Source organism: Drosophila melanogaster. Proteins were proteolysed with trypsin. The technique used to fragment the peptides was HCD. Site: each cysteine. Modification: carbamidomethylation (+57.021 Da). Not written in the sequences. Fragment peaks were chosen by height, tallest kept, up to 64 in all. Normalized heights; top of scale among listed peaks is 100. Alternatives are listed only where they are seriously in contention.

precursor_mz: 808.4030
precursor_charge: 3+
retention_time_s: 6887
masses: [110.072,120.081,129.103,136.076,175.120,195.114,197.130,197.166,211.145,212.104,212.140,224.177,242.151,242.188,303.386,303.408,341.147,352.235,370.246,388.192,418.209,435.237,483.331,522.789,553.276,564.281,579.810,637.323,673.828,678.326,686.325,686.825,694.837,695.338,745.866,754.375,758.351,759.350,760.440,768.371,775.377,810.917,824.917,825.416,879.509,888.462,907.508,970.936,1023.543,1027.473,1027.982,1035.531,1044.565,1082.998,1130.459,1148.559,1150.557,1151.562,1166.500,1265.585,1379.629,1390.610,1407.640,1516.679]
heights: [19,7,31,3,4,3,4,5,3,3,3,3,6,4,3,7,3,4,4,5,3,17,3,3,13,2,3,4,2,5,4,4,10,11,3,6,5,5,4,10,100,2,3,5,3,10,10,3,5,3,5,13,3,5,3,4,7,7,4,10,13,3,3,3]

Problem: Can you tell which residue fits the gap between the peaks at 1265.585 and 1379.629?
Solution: The difference is 114.044, which corresponds to asparagine (N), residue mass 114.043.

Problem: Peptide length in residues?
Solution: It contains 20 residues.

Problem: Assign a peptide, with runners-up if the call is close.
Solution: KLQLGGYFHNDDFIPNEPYR, 99%

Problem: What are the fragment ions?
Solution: y1 at 175.120, y3 at 435.237, y4 at 564.281, y5 at 678.326, y6 at 775.377, y6²⁺ at 388.192, y7 at 888.462, y8 at 1035.531, y9 at 1150.557, y10 at 1265.585, y11 at 1379.629, y12 at 1516.679, y16²⁺ at 970.936, y17²⁺ at 1027.473, b2 at 242.188, b3 at 370.246, b4 at 483.331, b7 at 760.440, b8 at 907.508, b9 at 1044.565, b9²⁺ at 522.789, b10²⁺ at 579.810, b11²⁺ at 637.323, b12²⁺ at 694.837, b13²⁺ at 768.371, b14²⁺ at 824.917, y3-NH3 at 418.209, y6-NH3 at 758.351, y18-NH3²⁺ at 1082.998, b2-H2O at 224.177, b3-H2O at 352.235, b12-NH3²⁺ at 686.325, a8 at 879.509, IP internal at 211.145, PN internal at 212.104, LQ internal at 242.151, PNE internal at 341.147, H immonium at 110.072, F immonium at 120.081, Y immonium at 136.076, b12-NH3²⁺ M+1 at 686.825, b12²⁺ M+1 at 695.338, b14²⁺ M+1 at 825.416, y17²⁺ M+1 at 1027.982, y9 M+1 at 1151.562

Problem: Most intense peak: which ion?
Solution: Peak m/z 775.377 -> y6: the last 6 residues (PNEPYR), charge 1+.